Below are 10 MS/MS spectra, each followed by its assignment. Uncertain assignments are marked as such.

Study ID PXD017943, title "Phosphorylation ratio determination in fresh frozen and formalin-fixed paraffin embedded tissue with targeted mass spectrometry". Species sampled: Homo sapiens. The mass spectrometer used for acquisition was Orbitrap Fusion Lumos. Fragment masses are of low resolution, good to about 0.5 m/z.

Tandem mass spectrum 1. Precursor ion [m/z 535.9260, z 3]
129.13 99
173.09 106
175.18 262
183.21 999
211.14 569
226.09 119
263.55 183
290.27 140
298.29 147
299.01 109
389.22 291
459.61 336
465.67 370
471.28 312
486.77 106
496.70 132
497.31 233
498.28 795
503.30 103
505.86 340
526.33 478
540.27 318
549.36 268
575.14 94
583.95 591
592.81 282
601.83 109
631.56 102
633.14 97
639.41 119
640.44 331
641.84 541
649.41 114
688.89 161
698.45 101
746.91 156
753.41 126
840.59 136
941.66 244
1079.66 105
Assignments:
| m/z | ion |
|---|---|
| 175.18 | y1 |
| 290.27 | y2 |
| 389.22 | y3 |
| 526.33 | y4 |
| 639.41 | y5 |
| 753.41 | y6 |
| 840.59 | y7 |
| 941.66 | y8 |
| 471.28 | y8(2+) |
| 641.84 | y11(2+) |
| 698.45 | y12(2+) |
| 746.91 | y13(2+) |
| 211.14 | b2 |
| 498.28 | b5 |
| 505.86 | y9-H3PO4(2+) |
| 549.36 | y10-H3PO4(2+) |
| 592.81 | y11-H3PO4(2+) |
| 649.41 | y12-H3PO4(2+) |
| 183.21 | a2 |
| 503.30 | precursor-H3PO4(3+) |
Proposed peptide: LPISSS[+79.9663]TSNLHVDR
Estimated probability: 0.75
Close rivals: LPISS[+79.9663]STSNLHVDR - 0.15

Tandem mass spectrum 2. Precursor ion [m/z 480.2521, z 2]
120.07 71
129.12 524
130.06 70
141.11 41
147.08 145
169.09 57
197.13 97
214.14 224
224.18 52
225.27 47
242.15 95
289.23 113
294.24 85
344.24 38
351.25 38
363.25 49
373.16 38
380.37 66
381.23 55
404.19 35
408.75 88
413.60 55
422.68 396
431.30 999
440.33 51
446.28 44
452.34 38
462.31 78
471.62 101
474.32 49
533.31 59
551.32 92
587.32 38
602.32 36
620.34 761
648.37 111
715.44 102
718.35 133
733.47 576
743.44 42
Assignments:
| m/z | ion |
|---|---|
| 147.08 | y1 |
| 404.19 | y3 |
| 551.32 | y4 |
| 718.35 | y5 |
| 242.15 | b2 |
| 129.12 | y1-H2O |
| 533.31 | y4-H2O |
| 620.34 | y5-H3PO4 |
| 733.47 | y6-H3PO4 |
| 224.18 | b2-H2O |
| 587.32 | b5-H3PO4 |
| 294.24 | b5-H3PO4(2+) |
| 715.44 | b6-H3PO4 |
| 214.14 | a2 |
| 431.30 | precursor-H3PO4(2+) |
| 120.07 | F immonium |
Proposed peptide: KLS[+79.9663]FEKK
Estimated probability: 0.90
Close rivals: n/a
PTMs: phosphorylation on S3
Error: +0.8 ppm
Share of listed intensity explained: 69%

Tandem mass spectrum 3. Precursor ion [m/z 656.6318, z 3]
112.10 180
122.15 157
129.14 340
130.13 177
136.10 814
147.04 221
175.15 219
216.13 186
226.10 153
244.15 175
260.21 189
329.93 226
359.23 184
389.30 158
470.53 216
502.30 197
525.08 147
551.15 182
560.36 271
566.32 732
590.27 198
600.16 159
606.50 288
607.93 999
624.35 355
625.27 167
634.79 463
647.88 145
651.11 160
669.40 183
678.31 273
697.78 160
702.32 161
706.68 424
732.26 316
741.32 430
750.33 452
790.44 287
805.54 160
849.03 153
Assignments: none made
Proposed peptide: no peptide assigned

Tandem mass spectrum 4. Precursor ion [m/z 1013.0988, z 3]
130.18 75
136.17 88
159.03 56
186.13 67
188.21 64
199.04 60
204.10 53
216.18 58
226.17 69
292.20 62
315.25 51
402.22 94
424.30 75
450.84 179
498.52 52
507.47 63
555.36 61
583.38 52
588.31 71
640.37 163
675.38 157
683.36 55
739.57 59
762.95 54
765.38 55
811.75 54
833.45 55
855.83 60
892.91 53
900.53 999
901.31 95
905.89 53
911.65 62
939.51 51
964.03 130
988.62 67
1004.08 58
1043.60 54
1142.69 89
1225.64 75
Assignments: none made
Proposed peptide: not identified

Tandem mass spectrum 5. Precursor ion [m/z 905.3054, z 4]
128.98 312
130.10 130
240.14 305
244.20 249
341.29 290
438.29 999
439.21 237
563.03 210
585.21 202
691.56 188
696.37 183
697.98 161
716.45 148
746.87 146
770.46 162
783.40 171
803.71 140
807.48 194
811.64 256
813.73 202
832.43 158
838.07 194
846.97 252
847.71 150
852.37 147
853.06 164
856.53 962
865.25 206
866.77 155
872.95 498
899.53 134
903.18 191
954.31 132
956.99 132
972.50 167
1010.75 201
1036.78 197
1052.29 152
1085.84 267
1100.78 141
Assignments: none made
Proposed peptide: not identified

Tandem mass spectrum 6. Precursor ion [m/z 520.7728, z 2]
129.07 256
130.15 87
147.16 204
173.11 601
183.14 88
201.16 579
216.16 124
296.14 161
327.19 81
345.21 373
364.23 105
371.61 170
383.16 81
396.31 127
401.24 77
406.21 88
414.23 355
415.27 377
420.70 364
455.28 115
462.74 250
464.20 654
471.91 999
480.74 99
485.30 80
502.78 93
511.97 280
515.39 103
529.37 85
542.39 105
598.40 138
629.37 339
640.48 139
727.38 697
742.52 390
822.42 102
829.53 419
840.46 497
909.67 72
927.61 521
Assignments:
| m/z | ion |
|---|---|
| 147.16 | y1 |
| 345.21 | y3 |
| 640.48 | y5 |
| 727.38 | y6 |
| 364.23 | y6(2+) |
| 840.46 | y7 |
| 420.70 | y7(2+) |
| 927.61 | y8 |
| 464.20 | y8(2+) |
| 201.16 | b2 |
| 401.24 | b4 |
| 529.37 | b5 |
| 129.07 | y1-H2O |
| 327.19 | y3-H2O |
| 414.23 | y4-H3PO4 |
| 542.39 | y5-H3PO4 |
| 629.37 | y6-H3PO4 |
| 742.52 | y7-H3PO4 |
| 822.42 | y7-H2O |
| 829.53 | y8-H3PO4 |
| 909.67 | y8-H2O |
| 415.27 | y8-H3PO4(2+) |
| 455.28 | y8-H2O(2+) |
| 183.14 | b2-H2O |
| 296.14 | b3-H2O |
| 598.40 | b6-H3PO4 |
| 173.11 | a2 |
| 471.91 | precursor-H3PO4(2+) |
| 511.97 | precursor-H2O(2+) |
Proposed peptide: ISLSKS[+79.9663]PTK
Estimated probability: 0.98
Close rivals: n/a
PTMs: phosphorylation on S6
Error: -0.4 ppm
Share of listed intensity explained: 88%

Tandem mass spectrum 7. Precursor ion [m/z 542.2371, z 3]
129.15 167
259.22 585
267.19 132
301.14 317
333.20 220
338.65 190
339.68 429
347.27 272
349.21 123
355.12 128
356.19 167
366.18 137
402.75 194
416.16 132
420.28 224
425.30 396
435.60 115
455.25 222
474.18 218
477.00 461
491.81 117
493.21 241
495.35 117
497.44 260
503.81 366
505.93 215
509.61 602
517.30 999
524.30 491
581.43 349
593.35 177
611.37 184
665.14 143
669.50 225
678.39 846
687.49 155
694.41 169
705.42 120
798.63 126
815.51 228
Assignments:
| m/z | ion |
|---|---|
| 349.21 | y3 |
| 420.28 | y4 |
| 517.30 | y5 |
| 259.22 | y5(2+) |
| 267.19 | b2 |
| 366.18 | b3 |
| 524.30 | b5 |
| 611.37 | b6 |
| 815.51 | y8-H3PO4 |
| 581.43 | y12-H3PO4(2+) |
| 593.35 | b6-H2O |
| 455.25 | b9-H3PO4(2+) |
| 495.35 | b9-H2O(2+) |
| 505.93 | b10-H3PO4(2+) |
| 509.61 | precursor-H3PO4(3+) |
Proposed peptide: HEVSASTQS[+79.9663]TPASSR
Estimated probability: 0.45
Close rivals: HEVSASTQST[+79.9663]PASSR - 0.25; HEVSAST[+79.9663]QSTPASSR - 0.20; HEVSAS[+79.9663]TQSTPASSR - 0.05

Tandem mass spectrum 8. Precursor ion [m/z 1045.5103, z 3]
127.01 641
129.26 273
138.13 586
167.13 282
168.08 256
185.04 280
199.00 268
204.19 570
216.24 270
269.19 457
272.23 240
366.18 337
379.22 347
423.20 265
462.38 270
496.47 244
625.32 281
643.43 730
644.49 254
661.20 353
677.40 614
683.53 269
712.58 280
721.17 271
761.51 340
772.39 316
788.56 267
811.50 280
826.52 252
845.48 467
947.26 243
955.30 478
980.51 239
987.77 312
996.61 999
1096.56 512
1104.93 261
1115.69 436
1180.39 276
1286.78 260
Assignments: none made
Proposed peptide: no reliable match

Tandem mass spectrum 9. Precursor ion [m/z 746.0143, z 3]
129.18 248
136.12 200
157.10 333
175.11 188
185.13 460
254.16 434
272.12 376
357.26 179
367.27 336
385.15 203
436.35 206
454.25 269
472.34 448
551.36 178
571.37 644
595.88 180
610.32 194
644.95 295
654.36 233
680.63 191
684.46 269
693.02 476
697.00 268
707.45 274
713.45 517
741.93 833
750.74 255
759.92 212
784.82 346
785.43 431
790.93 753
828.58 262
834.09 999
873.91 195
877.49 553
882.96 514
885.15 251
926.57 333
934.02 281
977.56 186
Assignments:
| m/z | ion |
|---|---|
| 175.11 | y1 |
| 571.37 | y5 |
| 610.32 | y10(2+) |
| 790.93 | y13(2+) |
| 882.96 | y15(2+) |
| 926.57 | y16(2+) |
| 185.13 | b2 |
| 272.12 | b3 |
| 385.15 | b4 |
| 472.34 | b5 |
| 654.36 | y6-H3PO4 |
| 644.95 | y11-H3PO4(2+) |
| 785.43 | y14-H3PO4(2+) |
| 877.49 | y16-H3PO4(2+) |
| 934.02 | y17-H3PO4(2+) |
| 977.56 | y18-H3PO4(2+) |
| 254.16 | b3-H2O |
| 367.27 | b4-H2O |
| 454.25 | b5-H2O |
| 551.36 | b6-H2O |
| 784.82 | b15-H3PO4(2+) |
| 357.26 | a4 |
| 157.10 | a2 or y1-H2O |
| 741.93 | y13-H3PO4(2+) or y12(2+) |
| 713.45 | precursor-H3PO4(3+) |
Proposed peptide: SPSLSPSPPS[+79.9663]PLEKT[+79.9663]PLGER
Estimated probability: 0.99
Close rivals: n/a
PTMs: phosphorylation on S10 and phosphorylation on T15
Error: -0.7 ppm
Share of listed intensity explained: 68%

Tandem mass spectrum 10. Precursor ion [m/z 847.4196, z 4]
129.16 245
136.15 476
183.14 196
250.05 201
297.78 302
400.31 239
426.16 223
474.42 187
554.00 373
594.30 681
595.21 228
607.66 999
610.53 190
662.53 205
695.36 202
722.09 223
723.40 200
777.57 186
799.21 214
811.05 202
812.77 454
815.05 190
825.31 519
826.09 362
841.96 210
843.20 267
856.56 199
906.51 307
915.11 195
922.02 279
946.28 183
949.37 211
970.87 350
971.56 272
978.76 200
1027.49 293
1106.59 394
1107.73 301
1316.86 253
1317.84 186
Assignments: none made
Proposed peptide: not identified